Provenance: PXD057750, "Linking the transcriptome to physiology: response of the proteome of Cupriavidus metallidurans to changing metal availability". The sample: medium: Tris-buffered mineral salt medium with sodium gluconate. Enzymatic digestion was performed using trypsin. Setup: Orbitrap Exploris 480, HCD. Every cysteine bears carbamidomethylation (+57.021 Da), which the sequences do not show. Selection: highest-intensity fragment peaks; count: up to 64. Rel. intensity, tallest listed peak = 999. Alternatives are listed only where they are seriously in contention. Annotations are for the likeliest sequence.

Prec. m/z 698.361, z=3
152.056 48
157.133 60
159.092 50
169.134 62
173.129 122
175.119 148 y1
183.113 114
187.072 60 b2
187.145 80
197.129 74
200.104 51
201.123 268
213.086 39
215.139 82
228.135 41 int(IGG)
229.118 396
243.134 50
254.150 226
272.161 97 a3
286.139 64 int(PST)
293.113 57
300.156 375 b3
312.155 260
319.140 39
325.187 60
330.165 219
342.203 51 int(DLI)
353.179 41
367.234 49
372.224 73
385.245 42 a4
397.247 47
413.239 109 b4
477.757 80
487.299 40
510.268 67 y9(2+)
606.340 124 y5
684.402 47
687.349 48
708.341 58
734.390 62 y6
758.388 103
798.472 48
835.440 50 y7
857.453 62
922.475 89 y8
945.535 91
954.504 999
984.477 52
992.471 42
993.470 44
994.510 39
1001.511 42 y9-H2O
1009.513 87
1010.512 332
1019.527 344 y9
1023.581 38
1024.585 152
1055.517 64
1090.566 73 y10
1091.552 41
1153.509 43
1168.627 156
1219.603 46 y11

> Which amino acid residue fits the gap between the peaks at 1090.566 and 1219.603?
The match is glutamate (E): gap 129.037, residue mass 129.043.

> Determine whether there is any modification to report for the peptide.
No, nothing to report.

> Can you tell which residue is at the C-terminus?
Arginine, written R.

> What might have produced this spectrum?
ADLIIGGAYEAPSTQGFQVR
Confidence in the match: very high, 99%
Likely also present: VETLPVATYFTR (2+, m/z 698.88): b2 (229.118), b3 (330.165), y5 (687.349), y6 (758.388), y7 (857.453), y8 (954.504)